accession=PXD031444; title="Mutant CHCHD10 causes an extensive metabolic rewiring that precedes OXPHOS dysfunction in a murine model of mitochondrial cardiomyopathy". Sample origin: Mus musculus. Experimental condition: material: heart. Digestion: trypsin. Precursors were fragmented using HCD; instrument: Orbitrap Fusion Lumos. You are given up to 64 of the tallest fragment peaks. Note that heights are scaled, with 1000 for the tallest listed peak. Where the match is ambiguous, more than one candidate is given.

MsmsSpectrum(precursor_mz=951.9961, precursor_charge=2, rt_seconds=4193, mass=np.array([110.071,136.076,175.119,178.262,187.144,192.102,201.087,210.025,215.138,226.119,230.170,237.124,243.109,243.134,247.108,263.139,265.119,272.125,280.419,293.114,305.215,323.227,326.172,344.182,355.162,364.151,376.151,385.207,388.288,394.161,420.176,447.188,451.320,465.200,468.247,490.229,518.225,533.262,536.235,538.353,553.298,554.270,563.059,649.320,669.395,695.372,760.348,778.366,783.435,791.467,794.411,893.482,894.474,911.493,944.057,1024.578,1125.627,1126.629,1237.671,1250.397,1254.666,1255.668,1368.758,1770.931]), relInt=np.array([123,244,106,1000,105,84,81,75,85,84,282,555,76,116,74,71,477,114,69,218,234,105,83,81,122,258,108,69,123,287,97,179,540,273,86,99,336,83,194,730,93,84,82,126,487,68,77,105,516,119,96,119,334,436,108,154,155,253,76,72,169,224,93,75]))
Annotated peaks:
imm. Y	136.076
internal TI-CO	187.144
internal EA	201.087
internal TI	215.138
a2	237.124
internal QN	243.109
internal LE	243.134
b2-H2O	247.108
b2	265.119
internal EAA	272.125
internal YE	293.114
whole tag	305.215
internal LET-H2O	326.172
internal LET	344.182
internal YEA	364.151
b3-H2O	376.151
internal EAAL	385.207
b3	394.161
b4-H2O	447.188
y1	451.320
b4	465.200
b5-H2O	518.225
b5	536.235
y2	538.353
b6	649.320
y3	669.395
b7-H2O	760.348
b7	778.366
y4	783.435
y5-H2O	893.482
y5-NH3	894.474
y5	911.493
y6	1024.578
y7	1125.627
y8	1254.666
y8 iso1	1255.668
Candidates, best first:
  TYEAALETIQNMSK(tmtpro)	high, 99%
Chemical formula: C76[13C]7H136N18[15N]2O28S
Calculated monoisotopic mass: 1901.9729 Da
Mass error: +2.5 ppm
Intensity explained: 69%
Bonds covered: 12 of 13
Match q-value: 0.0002
Protein's organism: Mus musculus
Neutral mass: 1901.978 Da
Order not shown by the fragments: T1-Y2